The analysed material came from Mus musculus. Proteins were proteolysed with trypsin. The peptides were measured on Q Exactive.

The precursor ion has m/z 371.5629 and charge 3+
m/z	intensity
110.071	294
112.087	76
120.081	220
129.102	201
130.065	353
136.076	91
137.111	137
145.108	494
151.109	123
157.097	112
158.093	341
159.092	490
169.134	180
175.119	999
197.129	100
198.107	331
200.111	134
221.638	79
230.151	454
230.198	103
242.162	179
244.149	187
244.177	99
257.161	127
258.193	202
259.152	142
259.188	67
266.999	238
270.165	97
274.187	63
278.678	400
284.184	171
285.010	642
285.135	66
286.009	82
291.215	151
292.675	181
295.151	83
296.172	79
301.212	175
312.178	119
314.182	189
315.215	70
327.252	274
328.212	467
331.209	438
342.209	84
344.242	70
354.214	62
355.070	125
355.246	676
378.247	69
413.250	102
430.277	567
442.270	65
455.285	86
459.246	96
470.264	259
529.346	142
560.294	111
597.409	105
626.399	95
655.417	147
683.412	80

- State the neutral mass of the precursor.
  It is 1111.667 Da, since (m/z − 1.00728) × 3 gives that value.

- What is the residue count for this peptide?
  8 residues long.

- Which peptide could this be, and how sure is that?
  [iTRAQ4plex]-RWPVVGVR
ID confidence: confident

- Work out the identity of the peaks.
  112.087 -> imm(R-NH3); 145.108 -> tag ion; 151.109 -> b1^2; 158.093 -> y1-NH3; 159.092 -> imm(W); 175.119 -> y1; 244.149 -> b2^2; 257.161 -> y2-NH3; 274.187 -> y2; 292.675 -> b3^2; 301.212 -> b1; 314.182 -> y3-NH3; 331.209 -> y3; 342.209 -> b4^2; 413.250 -> y4-NH3; 430.277 -> y4; 470.264 -> b2-NH3; 529.346 -> y5; 626.399 -> y6; 655.417 -> a4; 683.412 -> b4